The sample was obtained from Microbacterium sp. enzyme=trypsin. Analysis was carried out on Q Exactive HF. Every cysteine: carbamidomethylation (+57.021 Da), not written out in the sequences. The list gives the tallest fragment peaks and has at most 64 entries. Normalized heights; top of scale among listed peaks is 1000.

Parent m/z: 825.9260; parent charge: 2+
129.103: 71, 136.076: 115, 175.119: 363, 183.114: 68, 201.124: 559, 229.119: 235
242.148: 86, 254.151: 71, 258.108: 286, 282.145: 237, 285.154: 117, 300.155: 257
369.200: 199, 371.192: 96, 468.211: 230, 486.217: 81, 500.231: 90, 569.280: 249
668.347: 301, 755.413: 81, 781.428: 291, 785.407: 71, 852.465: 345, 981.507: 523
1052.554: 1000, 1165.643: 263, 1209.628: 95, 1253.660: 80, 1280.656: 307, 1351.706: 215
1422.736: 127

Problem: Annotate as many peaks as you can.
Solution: 1052.554 (y10); 201.124 (a2); 981.507 (y9); 175.119 (y1); 852.465 (y8); 1280.656 (y12); 668.347 (y6); 781.428 (y7); 258.108 (int(AAD)); 1165.643 (y11); 300.155 (b3); 569.280 (y5); 282.145 (b3-H2O); 229.119 (b2); 468.211 (b5-H2O); 1351.706 (y13); 369.200 (y3); 1422.736 (y14); 371.192 (b4); 242.148 (int(VAA)); 486.217 (b5)

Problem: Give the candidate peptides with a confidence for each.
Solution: EVAADIAEAIVAEGHR 99%

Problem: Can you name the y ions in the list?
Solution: y1, y3, y5, y6, y7, y8, y9, y10, y11, y12, y13 and y14.